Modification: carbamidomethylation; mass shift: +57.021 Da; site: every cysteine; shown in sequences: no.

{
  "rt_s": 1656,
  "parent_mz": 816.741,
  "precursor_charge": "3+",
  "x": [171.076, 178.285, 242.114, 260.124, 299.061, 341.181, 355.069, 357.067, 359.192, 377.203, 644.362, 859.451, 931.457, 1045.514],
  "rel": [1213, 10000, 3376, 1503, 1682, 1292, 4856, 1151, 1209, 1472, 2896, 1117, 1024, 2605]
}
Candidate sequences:
#1 TSAVVEETREAVDTTSQPVATEK - good
Mods: none
Share of listed intensity explained: 50%
Bonds covered: 6 of 22
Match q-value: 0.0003
From protein: Protein HemX (hemX, P09127)
Position in protein: 7-29
Measured neutral mass: 2447.201 Da
Peak annotations: 377.203 (y3), 644.362 (y6), 859.451 (y8), 931.457 (y17++), 1045.514 (y19++), 260.124 (b3), 359.192 (b4), 171.076 (b2-H2O), 242.114 (b3-H2O), 341.181 (b4-H2O)

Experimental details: Taxonomy: Escherichia coli. Sample conditions: run type: fraction series; strain: K12; material: affinity pull-down eluate from cell lysate; genotype: SPA-tagged yacL; treatment: anti-FLAG pull-down, bait YacL; extract: sulfo-SDA crosslinked tryptic peptides, peptide size exclusion fraction; fraction: SEC fraction 08. Proteins were digested with trypsin. The instrument used was Orbitrap Fusion Lumos.